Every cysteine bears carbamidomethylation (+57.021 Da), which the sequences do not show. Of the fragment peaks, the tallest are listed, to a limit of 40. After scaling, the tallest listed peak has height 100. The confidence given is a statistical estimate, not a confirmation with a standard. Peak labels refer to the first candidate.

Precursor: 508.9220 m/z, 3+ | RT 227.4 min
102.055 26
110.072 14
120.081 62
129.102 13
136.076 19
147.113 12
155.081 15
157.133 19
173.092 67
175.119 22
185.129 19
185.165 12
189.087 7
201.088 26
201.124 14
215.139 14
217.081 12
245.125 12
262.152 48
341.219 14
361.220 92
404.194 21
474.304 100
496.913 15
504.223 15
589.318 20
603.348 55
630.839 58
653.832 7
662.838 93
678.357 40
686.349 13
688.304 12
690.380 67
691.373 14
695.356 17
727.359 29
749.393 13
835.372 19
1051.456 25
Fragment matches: y1 = 175.119, y2 = 262.152, y3 = 361.220, y4 = 474.304, y5 = 603.348, y6 = 690.380, y10++ = 589.318, y11++ = 662.838, y12++ = 727.359, b2 = 201.088, b4 = 504.223, b6 = 688.304, b7 = 835.372, b9 = 1051.456, y2-NH3 = 245.125, y11-CH4SO++ = 630.839, y11-H2O++ = 653.832, y12-CH4SO++ = 695.356, a2 = 173.092, int SE-CO = 189.087, int SE = 217.081, immonium E = 102.055, immonium F = 120.081
ID: AEM(+15.99)RPSFSELVSR (firm, 99%)
Modifications: oxidation on M3; Formula: C64H105N19O22S; Theoretical neutral mass: 1523.7402 Da; Error: +2.6 ppm; Intensity explained: 76%; Bond coverage: 11 of 12; Protein: Hepatocyte growth factor receptor (MET, P08581); Organism: Homo sapiens; Residues whose order the peaks leave open: P5-S6

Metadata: The material is from Homo sapiens. Kinase enrichment with multidrug inhibitor beads (MIB), tryptic digestion, LC-MS/MS on a 2 m monolithic silica-C18 column with a Q Exactive, data-dependent acquisition. The sample: extract: multidrug inhibitor bead kinase enrichment; method: 2 m monolithic silica-C18 column, Q Exactive. The protease used was trypsin. Fragment ions were generated by HCD.